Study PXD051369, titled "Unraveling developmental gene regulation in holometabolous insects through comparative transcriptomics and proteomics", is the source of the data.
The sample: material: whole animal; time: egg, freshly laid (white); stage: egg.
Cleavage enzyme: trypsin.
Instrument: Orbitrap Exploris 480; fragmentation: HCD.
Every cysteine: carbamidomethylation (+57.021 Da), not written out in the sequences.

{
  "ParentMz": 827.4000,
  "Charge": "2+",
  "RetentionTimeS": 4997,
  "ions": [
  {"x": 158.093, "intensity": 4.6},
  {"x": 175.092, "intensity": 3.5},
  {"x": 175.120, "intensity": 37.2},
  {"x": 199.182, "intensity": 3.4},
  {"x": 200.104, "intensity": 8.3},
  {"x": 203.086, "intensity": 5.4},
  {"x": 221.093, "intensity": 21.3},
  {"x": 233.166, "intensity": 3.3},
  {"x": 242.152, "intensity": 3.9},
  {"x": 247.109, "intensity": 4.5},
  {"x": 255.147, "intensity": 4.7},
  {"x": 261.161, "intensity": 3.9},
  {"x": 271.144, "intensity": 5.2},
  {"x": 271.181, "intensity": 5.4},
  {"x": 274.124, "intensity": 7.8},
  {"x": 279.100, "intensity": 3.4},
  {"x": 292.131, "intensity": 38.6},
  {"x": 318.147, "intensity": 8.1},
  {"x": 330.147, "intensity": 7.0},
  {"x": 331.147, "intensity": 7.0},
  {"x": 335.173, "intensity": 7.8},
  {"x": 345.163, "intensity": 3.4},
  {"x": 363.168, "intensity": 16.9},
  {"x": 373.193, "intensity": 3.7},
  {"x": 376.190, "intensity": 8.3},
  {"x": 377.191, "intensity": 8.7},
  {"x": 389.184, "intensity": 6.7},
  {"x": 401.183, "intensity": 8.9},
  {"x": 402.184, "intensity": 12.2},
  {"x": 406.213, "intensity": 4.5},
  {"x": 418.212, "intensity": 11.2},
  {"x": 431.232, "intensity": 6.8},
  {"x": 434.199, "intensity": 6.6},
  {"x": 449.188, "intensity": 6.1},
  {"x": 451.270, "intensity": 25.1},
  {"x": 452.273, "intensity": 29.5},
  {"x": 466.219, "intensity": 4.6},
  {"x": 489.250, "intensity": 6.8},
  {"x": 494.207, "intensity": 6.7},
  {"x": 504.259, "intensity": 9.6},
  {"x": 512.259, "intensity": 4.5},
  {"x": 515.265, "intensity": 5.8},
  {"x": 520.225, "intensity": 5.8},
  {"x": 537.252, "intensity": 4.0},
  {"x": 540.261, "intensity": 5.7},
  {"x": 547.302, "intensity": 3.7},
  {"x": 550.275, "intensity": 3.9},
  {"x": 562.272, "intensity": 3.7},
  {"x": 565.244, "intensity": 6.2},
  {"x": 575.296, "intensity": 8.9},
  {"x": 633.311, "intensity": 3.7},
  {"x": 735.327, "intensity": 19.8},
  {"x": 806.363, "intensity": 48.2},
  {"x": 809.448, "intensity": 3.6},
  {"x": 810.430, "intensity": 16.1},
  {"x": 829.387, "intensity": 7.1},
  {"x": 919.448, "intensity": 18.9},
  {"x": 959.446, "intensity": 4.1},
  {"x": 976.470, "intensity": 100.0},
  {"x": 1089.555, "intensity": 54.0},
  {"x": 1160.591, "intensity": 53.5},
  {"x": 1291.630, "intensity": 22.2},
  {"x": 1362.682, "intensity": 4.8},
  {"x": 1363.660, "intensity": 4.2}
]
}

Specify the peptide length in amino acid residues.
17 residues long.

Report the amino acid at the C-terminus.
R = arginine.

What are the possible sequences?
YGAAMALGIACAGTGNR
Estimated probability: 99%
Other candidates: -

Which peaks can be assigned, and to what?
158.09 = y1-NH3 | 175.12 = y1 | 200.10 = int. GAA | 203.09 = b2-H2O | 221.09 = b2 | 242.15 = int. ALG | 274.12 = b3-H2O | 292.13 = b3 | 331.15 = int. GAAM | 335.17 = a4 | 345.16 = int. IAC | 363.17 = b4 | 373.19 = int. MALG | 402.18 = int. GIAC | 494.21 = b5 | 504.26 = y5 | 537.25 = a6 | 565.24 = b6 | 575.30 = y6 | 735.33 = y7 | 806.36 = y8 | 919.45 = y9 | 959.45 = y10-NH3 | 976.47 = y10 | 1089.56 = y11 | 1160.59 = y12 | 1291.63 = y13 | 1362.68 = y14

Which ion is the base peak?
The identity of the m/z 976.470 peak is y10: the last 10 residues (GIACAGTGNR), charge 1+.

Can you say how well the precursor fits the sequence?
theoretical_mz=827.3954; error=+5.5 ppm.